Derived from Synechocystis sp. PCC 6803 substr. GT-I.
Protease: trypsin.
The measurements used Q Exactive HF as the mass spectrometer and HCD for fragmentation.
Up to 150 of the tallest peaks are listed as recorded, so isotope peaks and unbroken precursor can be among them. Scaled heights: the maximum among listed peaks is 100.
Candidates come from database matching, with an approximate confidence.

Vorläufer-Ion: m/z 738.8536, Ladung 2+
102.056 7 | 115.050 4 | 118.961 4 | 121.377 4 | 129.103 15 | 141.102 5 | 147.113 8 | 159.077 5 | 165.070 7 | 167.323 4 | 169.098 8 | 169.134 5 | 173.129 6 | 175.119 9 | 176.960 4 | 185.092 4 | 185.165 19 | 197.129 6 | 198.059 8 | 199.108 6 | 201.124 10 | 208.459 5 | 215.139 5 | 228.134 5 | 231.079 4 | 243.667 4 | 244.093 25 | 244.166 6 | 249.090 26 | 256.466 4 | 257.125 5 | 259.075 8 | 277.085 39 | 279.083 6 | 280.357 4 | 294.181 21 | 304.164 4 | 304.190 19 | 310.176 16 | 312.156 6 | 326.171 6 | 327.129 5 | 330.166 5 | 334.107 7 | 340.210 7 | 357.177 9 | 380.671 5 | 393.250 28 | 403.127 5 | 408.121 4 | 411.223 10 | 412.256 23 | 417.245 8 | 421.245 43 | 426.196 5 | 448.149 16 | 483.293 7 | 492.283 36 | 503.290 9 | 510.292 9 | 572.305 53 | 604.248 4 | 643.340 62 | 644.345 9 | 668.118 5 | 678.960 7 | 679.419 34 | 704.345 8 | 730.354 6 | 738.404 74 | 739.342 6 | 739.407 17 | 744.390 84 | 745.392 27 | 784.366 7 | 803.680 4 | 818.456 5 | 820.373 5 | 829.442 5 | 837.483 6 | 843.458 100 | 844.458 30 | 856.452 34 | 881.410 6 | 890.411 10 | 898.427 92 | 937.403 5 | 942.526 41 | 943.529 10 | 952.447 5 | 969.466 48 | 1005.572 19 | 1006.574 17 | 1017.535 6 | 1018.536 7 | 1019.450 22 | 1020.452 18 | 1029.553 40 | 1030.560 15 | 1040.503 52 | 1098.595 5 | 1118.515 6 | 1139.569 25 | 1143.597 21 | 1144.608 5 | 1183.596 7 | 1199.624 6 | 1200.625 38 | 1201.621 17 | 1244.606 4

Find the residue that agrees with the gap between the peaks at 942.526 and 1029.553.
The peaks are 87.027 apart, matching serine (S) with residue mass 87.032.

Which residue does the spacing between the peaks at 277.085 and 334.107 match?
Spacing 57.022 -> glycine (G), residue mass 57.021.

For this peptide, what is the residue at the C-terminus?
R = arginine.

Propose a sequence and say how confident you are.
M(+15.99)EGNSVVTPEIER, 99%

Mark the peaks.
102.056: immonium E, 175.119: y1, 249.090: a2, 259.075: b2-H2O, 277.085: b2, 304.164: y2, 334.107: b3, 417.245: y3, 448.149: b4, 572.305: y10²⁺, 643.340: y5, 644.345: y5 M+1, 744.390: y6, 745.392: y6 M+1, 843.458: y7, 844.458: y7 M+1, 942.526: y8, 943.529: y8 M+1, 1029.553: y9, 1030.560: y9 M+1, 1143.597: y10, 1144.608: y10 M+1, 1183.596: y11-NH3, 1200.625: y11, 1201.621: y11 M+1